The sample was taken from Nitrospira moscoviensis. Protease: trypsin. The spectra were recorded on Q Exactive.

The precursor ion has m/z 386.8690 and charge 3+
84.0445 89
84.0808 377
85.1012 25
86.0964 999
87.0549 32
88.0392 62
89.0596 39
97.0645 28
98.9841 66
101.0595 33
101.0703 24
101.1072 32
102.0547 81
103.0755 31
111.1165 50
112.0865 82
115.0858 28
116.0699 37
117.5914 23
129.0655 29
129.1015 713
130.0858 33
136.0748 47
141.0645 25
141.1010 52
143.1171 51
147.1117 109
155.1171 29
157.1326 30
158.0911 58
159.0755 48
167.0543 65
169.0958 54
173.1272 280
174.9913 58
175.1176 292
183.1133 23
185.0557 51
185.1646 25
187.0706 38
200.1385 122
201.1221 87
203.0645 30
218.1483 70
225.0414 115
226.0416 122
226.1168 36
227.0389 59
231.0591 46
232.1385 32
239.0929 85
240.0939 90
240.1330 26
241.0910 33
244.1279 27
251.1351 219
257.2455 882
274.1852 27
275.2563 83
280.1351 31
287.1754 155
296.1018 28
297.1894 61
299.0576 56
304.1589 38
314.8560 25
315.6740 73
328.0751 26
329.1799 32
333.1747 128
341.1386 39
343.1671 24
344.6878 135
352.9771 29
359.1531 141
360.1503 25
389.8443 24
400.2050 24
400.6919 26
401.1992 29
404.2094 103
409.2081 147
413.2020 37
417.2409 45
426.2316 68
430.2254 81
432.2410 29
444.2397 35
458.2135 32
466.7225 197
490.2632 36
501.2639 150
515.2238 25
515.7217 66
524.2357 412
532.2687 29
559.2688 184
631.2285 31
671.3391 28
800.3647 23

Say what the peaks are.
333.1747: y3 +KEG, 404.2094: y4 +A, 501.2639: y5 +P, 251.1351: y5²⁺, 201.1221: b2 +SI, 444.2397: b4 +KD, 559.2688: b5 +D, 280.1351: b5²⁺, 187.0706: y2-H2O, 183.1133: b2-H2O, 426.2316: b4-H2O, 173.1272: a2, 297.1894: internal PAK, 329.1799: internal AKE, 359.1531: internal KDD, 84.0445: immonium E-H2O, 84.0808: immonium K-NH3, 86.0964: immonium L/I, 88.0392: immonium D, 101.1072: immonium K, 102.0547: immonium E

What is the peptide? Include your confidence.
  SIKDDVPAKEG - very strong

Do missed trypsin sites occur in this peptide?
Count: 2. Location: after K3 and K9.

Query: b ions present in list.
b2, b4 and b5.

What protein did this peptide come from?
Daunorubicin/doxorubicin resistance ATP-binding protein DrrA (drrA, A0A0K2G7I3), residues 312 to 322.

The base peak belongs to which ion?
The peak at m/z 86.0964 is assigned to immonium L/I, which represents the immonium ion of leucine or isoleucine.